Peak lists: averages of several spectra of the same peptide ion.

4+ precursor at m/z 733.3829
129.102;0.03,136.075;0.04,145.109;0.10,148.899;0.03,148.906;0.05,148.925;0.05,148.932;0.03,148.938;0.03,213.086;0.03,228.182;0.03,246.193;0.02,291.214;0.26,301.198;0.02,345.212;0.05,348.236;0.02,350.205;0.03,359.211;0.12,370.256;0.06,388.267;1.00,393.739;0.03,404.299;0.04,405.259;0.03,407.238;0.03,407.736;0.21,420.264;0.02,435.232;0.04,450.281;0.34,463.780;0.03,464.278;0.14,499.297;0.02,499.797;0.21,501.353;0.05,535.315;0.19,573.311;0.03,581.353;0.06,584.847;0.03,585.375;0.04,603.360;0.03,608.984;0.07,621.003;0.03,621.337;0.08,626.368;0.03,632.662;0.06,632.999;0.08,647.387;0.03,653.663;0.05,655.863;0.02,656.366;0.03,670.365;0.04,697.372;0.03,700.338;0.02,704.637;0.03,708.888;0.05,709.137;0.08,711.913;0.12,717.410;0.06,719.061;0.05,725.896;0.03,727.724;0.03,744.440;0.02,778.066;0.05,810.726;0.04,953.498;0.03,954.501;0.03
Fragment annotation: 291.21 -> y1; 388.27 -> y2; 501.35 -> y3; 744.44 -> y5; 717.41 -> b4; 359.21 -> b4(2+); 407.74 -> b5(2+); 464.28 -> b6(2+); 499.80 -> b7(2+); 535.32 -> b8(2+); 584.85 -> b9(2+); 653.66 -> b15(3+); 810.73 -> b19(3+); 370.26 -> y2-H2O; 953.50 -> y16-H3PO4(2+); 350.21 -> b4-H2O(2+); 626.37 -> b10-H3PO4(2+); 708.89 -> precursor-H3PO4(4+); 145.11 -> cleaved tag; 709.14 -> precursor-H3PO4(4+)+i
First choice: (+144.10)-EGK(+144.10)NPIAAVT(+79.97)HNRSDLDNEIPK(+144.10), about even; alternatively (+144.10)-EGK(+144.10)NPIAAVTHNRS(+79.97)DLDNEIPK(+144.10), about even
Positional isomers that this scan does not fully resolve.

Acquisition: The sample comes from Plasmodium falciparum. Fragmentation used: HCD.